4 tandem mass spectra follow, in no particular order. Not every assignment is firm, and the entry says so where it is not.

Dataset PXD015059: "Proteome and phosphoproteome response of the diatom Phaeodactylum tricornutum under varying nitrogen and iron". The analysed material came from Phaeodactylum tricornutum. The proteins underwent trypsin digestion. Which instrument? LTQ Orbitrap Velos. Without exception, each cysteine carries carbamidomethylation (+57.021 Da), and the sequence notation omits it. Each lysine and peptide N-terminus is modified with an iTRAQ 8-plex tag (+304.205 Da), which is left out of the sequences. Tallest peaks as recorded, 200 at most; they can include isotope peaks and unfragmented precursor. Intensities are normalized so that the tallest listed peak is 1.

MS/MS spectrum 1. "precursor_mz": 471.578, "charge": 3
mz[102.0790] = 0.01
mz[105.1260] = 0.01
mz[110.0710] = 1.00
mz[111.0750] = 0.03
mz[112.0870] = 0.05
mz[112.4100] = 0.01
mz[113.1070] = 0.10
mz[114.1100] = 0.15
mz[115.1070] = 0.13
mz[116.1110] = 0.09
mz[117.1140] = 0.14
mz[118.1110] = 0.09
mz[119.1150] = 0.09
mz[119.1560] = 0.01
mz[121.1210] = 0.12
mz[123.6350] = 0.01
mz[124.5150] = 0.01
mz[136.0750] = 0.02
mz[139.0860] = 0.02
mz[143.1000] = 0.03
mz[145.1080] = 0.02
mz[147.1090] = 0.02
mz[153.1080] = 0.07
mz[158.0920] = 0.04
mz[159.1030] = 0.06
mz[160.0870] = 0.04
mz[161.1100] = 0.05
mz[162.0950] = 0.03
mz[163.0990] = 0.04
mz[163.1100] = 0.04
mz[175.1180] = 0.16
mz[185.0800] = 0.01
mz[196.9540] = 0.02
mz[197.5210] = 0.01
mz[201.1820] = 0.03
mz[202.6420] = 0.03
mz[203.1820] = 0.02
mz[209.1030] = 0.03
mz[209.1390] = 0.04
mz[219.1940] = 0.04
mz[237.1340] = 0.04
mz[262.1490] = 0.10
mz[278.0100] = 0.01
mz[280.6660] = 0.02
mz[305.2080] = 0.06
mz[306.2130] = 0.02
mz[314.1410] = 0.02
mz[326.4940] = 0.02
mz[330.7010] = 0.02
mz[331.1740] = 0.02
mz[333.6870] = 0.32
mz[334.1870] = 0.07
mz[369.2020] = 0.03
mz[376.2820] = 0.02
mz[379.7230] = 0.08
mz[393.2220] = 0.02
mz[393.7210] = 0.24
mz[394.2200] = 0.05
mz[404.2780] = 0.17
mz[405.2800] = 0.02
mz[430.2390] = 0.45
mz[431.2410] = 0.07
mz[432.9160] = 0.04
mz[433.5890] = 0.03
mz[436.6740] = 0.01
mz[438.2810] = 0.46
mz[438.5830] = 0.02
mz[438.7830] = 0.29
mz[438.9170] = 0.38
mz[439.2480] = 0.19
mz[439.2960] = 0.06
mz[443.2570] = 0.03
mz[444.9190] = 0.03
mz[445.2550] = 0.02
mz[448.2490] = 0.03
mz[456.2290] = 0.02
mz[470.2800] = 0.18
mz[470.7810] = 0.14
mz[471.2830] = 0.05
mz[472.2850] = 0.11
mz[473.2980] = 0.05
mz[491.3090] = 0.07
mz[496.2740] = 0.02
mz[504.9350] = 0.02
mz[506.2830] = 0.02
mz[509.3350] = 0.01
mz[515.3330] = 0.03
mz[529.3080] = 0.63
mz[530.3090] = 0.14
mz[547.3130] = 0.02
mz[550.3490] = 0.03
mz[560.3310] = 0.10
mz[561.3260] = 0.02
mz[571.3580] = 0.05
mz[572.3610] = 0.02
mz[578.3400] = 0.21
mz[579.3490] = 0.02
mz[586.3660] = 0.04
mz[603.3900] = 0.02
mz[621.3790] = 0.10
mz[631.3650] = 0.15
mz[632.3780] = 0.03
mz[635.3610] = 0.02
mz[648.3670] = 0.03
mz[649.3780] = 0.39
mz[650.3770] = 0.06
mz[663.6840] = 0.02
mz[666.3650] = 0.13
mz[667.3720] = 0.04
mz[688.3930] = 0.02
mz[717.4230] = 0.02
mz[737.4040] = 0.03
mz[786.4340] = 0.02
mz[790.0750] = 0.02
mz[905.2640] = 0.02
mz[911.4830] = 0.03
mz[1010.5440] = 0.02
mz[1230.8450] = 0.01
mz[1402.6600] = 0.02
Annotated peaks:
* 175.1180 = y1
* 262.1490 = y2
* 314.1410 = y5(2+)
* 404.2780 = b1
* 491.3090 = b2
* 578.3400 = b3
* 649.3780 = b4
* 786.4340 = b5
* 393.7210 = b5(2+)
* 443.2570 = b6(2+)
* 158.0920 = y1-NH3
* 430.2390 = y4-H3PO4
* 529.3080 = y5-H3PO4
* 666.3650 = y6-H3PO4
* 333.6870 = y6-H3PO4(2+)
* 737.4040 = y7-H3PO4
* 369.2020 = y7-H3PO4(2+)
* 473.2980 = b2-H2O
* 560.3310 = b3-H2O
* 631.3650 = b4-H2O
* 376.2820 = a1
* 550.3490 = a3
* 621.3790 = a4
* 438.9170 = precursor-H3PO4(3+)
* 209.1030 = internal-AH
* 209.1390 = internal-HV-CO
* 237.1340 = internal-HV
* 110.0710 = Imm-H
* 112.0870 = Imm-R-NH3
* 305.2080 = tag ion
* 113.1070 = reporter
* 114.1100 = reporter
* 115.1070 = reporter
* 116.1110 = reporter
* 117.1140 = reporter
* 118.1110 = reporter
* 119.1150 = reporter
* 121.1210 = reporter
* 111.0750 = Imm-H+i
* 306.2130 = tag ion+i
* 334.1870 = y6-H3PO4(2+)+i
* 394.2200 = b5(2+)+i
* 405.2800 = b1+i
* 431.2410 = y4-H3PO4+i
* 439.2480 = precursor-H3PO4(3+)+i
* 530.3090 = y5-H3PO4+i
* 579.3490 = b3+i
* 650.3770 = b4+i
* 667.3720 = y6-H3PO4+i
Top candidate: VSSAHVVS(ph)SR - 95%

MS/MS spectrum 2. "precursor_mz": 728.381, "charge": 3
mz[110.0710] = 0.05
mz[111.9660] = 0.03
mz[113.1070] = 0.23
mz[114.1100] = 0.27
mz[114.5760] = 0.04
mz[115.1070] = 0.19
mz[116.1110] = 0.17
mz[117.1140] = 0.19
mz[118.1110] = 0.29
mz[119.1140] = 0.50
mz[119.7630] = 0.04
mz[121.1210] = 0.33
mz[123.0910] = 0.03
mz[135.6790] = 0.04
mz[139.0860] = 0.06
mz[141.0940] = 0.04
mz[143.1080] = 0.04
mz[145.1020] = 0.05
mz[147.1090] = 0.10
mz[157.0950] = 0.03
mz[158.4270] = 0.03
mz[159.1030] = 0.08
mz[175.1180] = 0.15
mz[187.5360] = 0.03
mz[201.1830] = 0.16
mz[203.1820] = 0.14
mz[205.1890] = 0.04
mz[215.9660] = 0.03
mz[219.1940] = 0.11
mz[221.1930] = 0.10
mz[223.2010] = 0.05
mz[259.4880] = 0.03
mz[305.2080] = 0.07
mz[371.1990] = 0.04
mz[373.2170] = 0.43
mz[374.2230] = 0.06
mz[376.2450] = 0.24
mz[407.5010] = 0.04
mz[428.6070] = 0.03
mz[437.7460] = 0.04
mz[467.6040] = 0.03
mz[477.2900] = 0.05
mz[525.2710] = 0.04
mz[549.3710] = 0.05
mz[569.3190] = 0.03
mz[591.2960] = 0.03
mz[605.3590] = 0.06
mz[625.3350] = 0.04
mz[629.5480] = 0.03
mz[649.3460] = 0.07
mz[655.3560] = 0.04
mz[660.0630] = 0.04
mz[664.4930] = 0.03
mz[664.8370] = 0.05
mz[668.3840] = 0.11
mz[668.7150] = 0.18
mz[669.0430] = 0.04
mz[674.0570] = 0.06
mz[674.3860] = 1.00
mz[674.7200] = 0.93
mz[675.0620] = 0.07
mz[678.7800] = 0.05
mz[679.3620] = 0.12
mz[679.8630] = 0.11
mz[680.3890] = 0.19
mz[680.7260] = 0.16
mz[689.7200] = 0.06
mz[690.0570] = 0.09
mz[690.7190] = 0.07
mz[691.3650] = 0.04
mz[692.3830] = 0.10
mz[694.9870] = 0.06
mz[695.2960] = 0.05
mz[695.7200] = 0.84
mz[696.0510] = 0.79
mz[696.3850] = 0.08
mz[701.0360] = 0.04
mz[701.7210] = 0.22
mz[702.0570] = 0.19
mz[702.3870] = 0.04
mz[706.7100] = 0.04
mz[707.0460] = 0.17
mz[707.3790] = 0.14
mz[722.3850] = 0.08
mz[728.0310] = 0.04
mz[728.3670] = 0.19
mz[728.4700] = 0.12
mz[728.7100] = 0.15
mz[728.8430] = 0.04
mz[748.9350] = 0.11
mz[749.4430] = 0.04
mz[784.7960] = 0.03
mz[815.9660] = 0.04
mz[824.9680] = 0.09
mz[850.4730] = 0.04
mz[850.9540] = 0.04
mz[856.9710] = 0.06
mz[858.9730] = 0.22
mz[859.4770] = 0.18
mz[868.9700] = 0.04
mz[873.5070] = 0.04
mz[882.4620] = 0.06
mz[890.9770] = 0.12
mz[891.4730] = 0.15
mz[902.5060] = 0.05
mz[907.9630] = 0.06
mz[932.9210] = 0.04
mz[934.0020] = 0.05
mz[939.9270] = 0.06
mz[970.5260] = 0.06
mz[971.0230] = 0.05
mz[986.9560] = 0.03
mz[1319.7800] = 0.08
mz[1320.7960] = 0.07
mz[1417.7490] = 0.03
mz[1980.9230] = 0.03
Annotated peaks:
* 175.1180 = y1
* 373.2170 = y3
* 376.2450 = b1
* 477.2900 = b2
* 605.3590 = b3
* 692.3830 = b4
* 748.9350 = b9(2+)
* 674.3860 = b4-H2O
* 856.9710 = b11-H3PO4(2+)
* 695.7200 = precursor-H3PO4(3+)
* 707.0460 = precursor-CH4SO(3+)
* 722.3850 = precursor-H2O(3+)
* 305.2080 = tag ion
* 113.1070 = reporter
* 114.1100 = reporter
* 115.1070 = reporter
* 116.1110 = reporter
* 117.1140 = reporter
* 118.1110 = reporter
* 119.1140 = reporter
* 121.1210 = reporter
* 374.2230 = y3+i
* 696.0510 = precursor-H3PO4(3+)+i
* 696.3850 = precursor-H3PO4(3+)+2i
* 707.3790 = precursor-CH4SO(3+)+i
* 749.4430 = b9(2+)+i
Top candidate: ATQSLSATKM(ox)S(ph)PTR - 80%; alternatively ATQSLS(ph)ATKM(ox)SPTR - 15%
The site of the modification is ambiguous.

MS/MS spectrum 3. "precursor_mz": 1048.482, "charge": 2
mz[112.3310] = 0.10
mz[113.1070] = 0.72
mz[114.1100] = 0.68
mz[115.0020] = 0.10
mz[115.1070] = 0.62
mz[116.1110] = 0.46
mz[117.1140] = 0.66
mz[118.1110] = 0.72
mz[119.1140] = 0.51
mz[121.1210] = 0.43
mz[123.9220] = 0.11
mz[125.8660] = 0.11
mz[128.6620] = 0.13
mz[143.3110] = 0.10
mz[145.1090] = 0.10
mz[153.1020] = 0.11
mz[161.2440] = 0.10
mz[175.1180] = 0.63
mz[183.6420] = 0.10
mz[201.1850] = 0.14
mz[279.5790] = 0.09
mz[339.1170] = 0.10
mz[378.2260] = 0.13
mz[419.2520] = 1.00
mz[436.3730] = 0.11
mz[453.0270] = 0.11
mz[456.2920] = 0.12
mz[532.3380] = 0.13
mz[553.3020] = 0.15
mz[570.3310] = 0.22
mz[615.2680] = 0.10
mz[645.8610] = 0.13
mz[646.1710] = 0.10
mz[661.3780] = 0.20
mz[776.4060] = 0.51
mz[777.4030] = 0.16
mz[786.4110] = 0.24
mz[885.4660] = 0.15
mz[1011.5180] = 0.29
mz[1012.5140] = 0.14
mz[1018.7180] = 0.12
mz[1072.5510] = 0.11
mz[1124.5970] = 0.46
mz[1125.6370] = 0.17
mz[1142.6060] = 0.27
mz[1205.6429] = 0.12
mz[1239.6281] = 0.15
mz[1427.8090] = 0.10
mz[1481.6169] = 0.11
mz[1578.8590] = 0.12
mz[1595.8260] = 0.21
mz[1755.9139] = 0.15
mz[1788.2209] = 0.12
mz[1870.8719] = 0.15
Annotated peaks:
* 175.1180 = y1
* 419.2520 = b1
* 532.3380 = b2
* 661.3780 = b3
* 776.4060 = b4
* 456.2920 = y4-H3PO4
* 570.3310 = y5-H3PO4
* 786.4110 = y7-H3PO4
* 885.4660 = y8-H3PO4
* 113.1070 = reporter
* 114.1100 = reporter
* 115.1070 = reporter
* 116.1110 = reporter
* 117.1140 = reporter
* 118.1110 = reporter
* 119.1140 = reporter
* 121.1210 = reporter
* 777.4030 = b4+i
Top candidate: NLEDIGS(ph)VSENS(ph)LVR - 98%

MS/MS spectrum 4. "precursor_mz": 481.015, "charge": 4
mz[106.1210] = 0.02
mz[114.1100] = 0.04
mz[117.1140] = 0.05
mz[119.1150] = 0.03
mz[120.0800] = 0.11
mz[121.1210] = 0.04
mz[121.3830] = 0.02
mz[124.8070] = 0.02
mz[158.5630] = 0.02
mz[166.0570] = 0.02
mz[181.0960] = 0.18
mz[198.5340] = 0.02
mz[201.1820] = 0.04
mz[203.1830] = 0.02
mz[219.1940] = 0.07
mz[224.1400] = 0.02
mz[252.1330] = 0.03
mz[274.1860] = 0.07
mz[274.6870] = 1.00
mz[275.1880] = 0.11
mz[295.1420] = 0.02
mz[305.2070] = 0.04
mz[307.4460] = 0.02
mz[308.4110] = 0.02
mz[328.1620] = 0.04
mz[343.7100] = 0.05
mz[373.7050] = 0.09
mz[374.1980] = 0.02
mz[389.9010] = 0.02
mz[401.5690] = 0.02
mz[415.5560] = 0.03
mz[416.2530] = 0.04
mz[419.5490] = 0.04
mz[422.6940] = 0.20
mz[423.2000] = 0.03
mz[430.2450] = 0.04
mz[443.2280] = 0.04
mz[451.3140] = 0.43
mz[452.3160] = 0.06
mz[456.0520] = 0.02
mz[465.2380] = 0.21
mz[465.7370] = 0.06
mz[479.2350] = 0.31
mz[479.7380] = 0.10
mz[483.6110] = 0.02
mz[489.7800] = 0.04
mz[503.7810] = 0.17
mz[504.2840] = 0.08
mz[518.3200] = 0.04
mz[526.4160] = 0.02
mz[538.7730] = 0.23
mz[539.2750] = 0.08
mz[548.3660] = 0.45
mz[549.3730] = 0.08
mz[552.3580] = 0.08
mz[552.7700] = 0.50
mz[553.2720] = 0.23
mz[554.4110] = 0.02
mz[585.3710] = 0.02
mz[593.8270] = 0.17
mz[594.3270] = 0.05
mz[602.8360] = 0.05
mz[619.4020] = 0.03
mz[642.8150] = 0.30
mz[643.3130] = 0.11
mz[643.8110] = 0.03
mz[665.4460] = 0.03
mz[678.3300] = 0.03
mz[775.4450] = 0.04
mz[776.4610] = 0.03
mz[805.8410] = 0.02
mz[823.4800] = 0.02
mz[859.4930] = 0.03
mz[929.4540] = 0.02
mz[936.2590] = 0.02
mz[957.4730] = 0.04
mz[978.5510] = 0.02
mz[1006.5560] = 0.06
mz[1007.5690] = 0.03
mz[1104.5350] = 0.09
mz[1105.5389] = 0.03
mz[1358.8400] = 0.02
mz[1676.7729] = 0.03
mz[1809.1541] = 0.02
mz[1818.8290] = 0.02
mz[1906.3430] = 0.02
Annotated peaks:
* 451.3140 = y1
* 548.3660 = y2
* 274.6870 = y2(2+)
* 619.4020 = y3
* 422.6940 = b4(2+)
* 957.4730 = b5
* 479.2350 = b5(2+)
* 1104.5350 = b6
* 552.7700 = b6(2+)
* 373.7050 = b4-H3PO4(2+)
* 859.4930 = b5-H3PO4
* 430.2450 = b5-H3PO4(2+)
* 1006.5560 = b6-H3PO4
* 503.7810 = b6-H3PO4(2+)
* 602.8360 = b8-H3PO4(2+)
* 642.8150 = b8-H2O(2+)
* 678.3300 = b9-H2O(2+)
* 114.1100 = reporter
* 117.1140 = reporter
* 119.1150 = reporter
* 121.1210 = reporter
* 275.1880 = y2(2+)+i
* 423.2000 = b4(2+)+i
* 452.3160 = y1+i
* 479.7380 = b5(2+)+i
* 504.2840 = b6-H3PO4(2+)+i
* 549.3730 = y2+i
* 553.2720 = b6(2+)+i
* 643.3130 = b8-H2O(2+)+i
* 643.8110 = b8-H2O(2+)+2i
* 1105.5389 = b6+i
Top candidate: RTS(ph)DIFPTAPK - 70%; alternatively RT(ph)SDIFPTAPK - 25%
The site of the modification is ambiguous.